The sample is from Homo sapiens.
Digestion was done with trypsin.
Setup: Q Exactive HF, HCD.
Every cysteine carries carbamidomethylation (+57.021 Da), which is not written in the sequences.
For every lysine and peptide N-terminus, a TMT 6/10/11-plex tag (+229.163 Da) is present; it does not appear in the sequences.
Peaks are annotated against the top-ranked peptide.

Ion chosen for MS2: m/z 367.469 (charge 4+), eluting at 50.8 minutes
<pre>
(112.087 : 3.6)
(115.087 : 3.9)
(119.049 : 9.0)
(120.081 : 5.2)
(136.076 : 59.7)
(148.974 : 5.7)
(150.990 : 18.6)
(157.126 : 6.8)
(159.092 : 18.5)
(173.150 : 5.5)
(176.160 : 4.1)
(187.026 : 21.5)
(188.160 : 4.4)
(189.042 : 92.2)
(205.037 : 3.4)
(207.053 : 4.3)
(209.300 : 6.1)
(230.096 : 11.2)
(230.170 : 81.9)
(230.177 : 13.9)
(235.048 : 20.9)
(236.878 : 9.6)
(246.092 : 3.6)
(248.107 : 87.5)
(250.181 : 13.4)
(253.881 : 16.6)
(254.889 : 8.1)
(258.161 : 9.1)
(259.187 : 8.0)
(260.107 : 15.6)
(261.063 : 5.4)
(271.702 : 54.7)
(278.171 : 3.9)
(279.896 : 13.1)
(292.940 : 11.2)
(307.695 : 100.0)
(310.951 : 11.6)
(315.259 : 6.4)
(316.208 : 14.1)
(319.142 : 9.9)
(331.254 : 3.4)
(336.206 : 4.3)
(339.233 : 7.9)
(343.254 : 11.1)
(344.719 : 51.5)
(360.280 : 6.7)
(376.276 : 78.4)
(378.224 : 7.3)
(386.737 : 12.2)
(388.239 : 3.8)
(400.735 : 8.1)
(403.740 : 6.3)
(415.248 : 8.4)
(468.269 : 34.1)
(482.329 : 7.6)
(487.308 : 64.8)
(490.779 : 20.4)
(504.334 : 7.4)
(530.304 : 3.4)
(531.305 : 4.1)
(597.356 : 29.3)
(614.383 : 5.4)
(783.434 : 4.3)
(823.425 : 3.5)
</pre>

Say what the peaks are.
376.276 -> y1 | 504.334 -> y2 | 343.254 -> b1 | 250.181 -> b2(2+) | 614.383 -> b3 | 307.695 -> b3(2+) | 400.735 -> b4(2+) | 487.308 -> y2-NH3 | 482.329 -> b2-NH3 | 597.356 -> b3-NH3 | 783.434 -> b4-NH3 | 315.259 -> a1 | 112.087 -> immonium R-NH3 | 136.076 -> immonium Y | 159.092 -> immonium W | 230.170 -> whole tag

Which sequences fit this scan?
IRDWYQK
How sure: confident, 99%
Alternative assignments: none

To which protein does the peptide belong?
Keratin, type I cytoskeletal 19 (KRT19, P08727), residues 112 to 118.

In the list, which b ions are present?
b1, b2, b3 and b4.

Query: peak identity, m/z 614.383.
At m/z 614.383 the ion is b3, which denotes the first 3 residues (IRD), charge 1+.